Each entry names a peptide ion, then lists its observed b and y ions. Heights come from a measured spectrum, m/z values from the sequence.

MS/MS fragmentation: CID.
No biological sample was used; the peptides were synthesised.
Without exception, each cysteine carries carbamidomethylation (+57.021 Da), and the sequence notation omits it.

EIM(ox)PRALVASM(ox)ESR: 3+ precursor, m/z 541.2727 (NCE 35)
175.12 46 y1
196.10 1 y3^2
243.13 30 b2
262.15 161 y2
269.62 37 y4^2
313.13 412 y5^2
322.17 17 b5^2
348.65 618 y6^2
357.68 15 b6^2
390.17 44 b3
391.19 332 y3
398.19 178 y7^2
414.23 56 b7^2
454.73 999 y8^2
463.76 157 b8^2
487.22 27 b4
490.25 614 y9^2
499.28 156 b9^2
538.23 9 y4
568.30 34 y10^2
616.31 33 b11^2
616.82 522 y11^2
625.26 932 y5
643.32 58 b5
680.83 99 b12^2
690.34 447 y12^2
696.30 932 y6
714.36 41 b6
724.35 77 b13^2
746.88 27 y13^2
795.37 196 y7
827.44 36 b7
908.45 591 y8
926.51 50 b8
979.49 208 y9
997.55 31 b9
1084.58 2 b10

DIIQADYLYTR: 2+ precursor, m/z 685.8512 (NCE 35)
229.12 151 b2
276.17 15 y2
342.20 197 b3
358.19 10 y5^2
439.23 187 y3
470.26 124 b4
515.25 111 y8^2
541.30 204 b5
552.31 154 y4
571.80 999 y9^2
628.34 130 y10^2
656.33 145 b6
715.38 190 y5
819.39 155 b7
830.40 462 y6
901.44 784 y7
932.47 289 b8
1029.50 719 y8
1095.54 24 b9
1142.58 155 y9
1196.58 8 b10

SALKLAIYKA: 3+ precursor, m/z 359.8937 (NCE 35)
159.08 120 b2
191.11 6 y3^2
218.15 9 y2
247.65 79 y4^2
257.17 4 b5^2
272.16 8 b3
283.17 23 y5^2
292.69 72 b6^2
339.71 15 y6^2
349.23 28 b7^2
381.21 175 y3
400.26 9 b4
403.76 49 y7^2
430.77 1 b8^2
460.30 999 y8^2
494.30 95 y4
495.82 114 y9^2
513.34 12 b5
565.33 18 y5
584.38 101 b6
678.42 26 y6
697.46 6 b7
806.51 1 y7
860.52 1 b8

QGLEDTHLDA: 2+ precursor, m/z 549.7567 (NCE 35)
186.09 27 b2
205.08 118 y2
299.17 144 b3
318.17 132 y3
336.15 4 y6^2
391.18 48 b7^2
400.67 29 y7^2
428.21 81 b4
447.72 270 b8^2
455.22 174 y4
457.22 154 y8^2
485.73 33 y9^2
505.23 693 b9^2
543.24 85 b5
556.27 493 y5
644.29 26 b6
671.30 999 y6
781.35 87 b7
800.34 455 y7
894.43 78 b8
913.43 125 y8
970.45 57 y9
1009.46 3 b9

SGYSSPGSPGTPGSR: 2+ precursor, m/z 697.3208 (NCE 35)
262.15 4 y2
308.12 35 b3
319.17 7 y3
336.18 3 y7^2
395.16 23 b4
408.20 1 y9^2
416.23 412 y4
456.73 70 y10^2
482.19 117 b5
500.25 68 y11^2
517.27 25 y5
543.76 41 y12^2
574.29 19 y6
579.24 8 b6
625.29 40 y13^2
636.26 17 b7
671.35 705 y7
723.29 190 b8
758.38 47 y8
815.40 53 y9
820.35 5 b9
877.37 10 b10
912.45 999 y10
978.42 220 b11
999.49 108 y11
1075.47 2 b12
1086.52 53 y12
1132.49 2 b13
1219.52 6 b14
1249.58 1 y13
1306.60 1 y14

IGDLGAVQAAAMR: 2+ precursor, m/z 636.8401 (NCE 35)
286.14 300 b3
306.16 148 y2
324.17 7 y6^2
377.20 424 y3
399.22 143 b4
409.22 8 y8^2
437.73 5 y9^2
448.23 327 y4
456.25 159 b5
494.27 104 y10^2
519.27 377 y5
527.28 321 b6
551.79 172 y11^2
580.30 95 y12^2
626.35 388 b7
647.33 761 y6
746.40 804 y7
754.41 225 b8
817.43 404 y8
825.45 182 b9
874.46 999 y9
896.48 338 b10
967.52 113 b11
987.54 119 y10
1098.56 106 b12
1102.57 52 y11
1159.59 70 y12

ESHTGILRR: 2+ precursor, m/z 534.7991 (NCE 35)
175.12 150 y1
217.08 4 b2
228.10 3 b4^2
279.20 3 y4^2
313.15 12 b6^2
331.22 14 y2
354.14 43 b3
358.23 27 y6^2
426.76 131 y7^2
444.30 48 y3
447.74 28 b8^2
455.19 45 b4
470.28 999 y8^2
512.21 44 b5
557.39 14 y4
614.41 71 y5
625.29 29 b6
715.46 51 y6
738.38 14 b7
852.52 12 y7
894.48 227 b8

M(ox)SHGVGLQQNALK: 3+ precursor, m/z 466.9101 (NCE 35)
147.11 103 y1
166.12 27 y3^2
215.08 25 b4^2
235.07 18 b2
260.20 120 y2
264.62 49 b5^2
287.17 54 y5^2
293.13 30 b6^2
331.23 126 y3
349.67 614 b7^2
351.20 340 y6^2
372.13 51 b3
407.74 125 y7^2
413.70 938 b8^2
429.16 64 b4
436.25 268 y8^2
445.28 697 y4
477.73 94 b9^2
528.22 219 b5
534.75 147 b10^2
570.27 470 b11^2
573.34 999 y5
582.83 104 y11^2
585.24 386 b6
626.81 759 b12^2
698.33 376 b7
701.39 682 y6
814.48 13 y7
826.39 53 b8
871.50 46 y8
954.45 1 b9
1139.53 3 b11

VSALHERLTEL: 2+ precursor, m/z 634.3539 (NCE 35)
187.11 4 b2
258.14 19 b3
261.14 10 y2
316.19 4 y5^2
319.17 2 b6^2
362.19 15 y3
371.23 11 b4
397.22 17 b7^2
449.24 107 y7^2
453.76 30 b8^2
504.29 107 b9^2
505.79 64 y8^2
508.29 59 b5
541.30 108 y9^2
568.81 999 b10^2
584.82 129 y10^2
631.38 1 y5
637.33 3 b6
760.42 150 y6
793.43 28 b7
897.48 231 y7
906.52 55 b8
1007.56 57 b9
1010.56 30 y8
1081.60 23 y9
1136.61 12 b10
1168.63 5 y10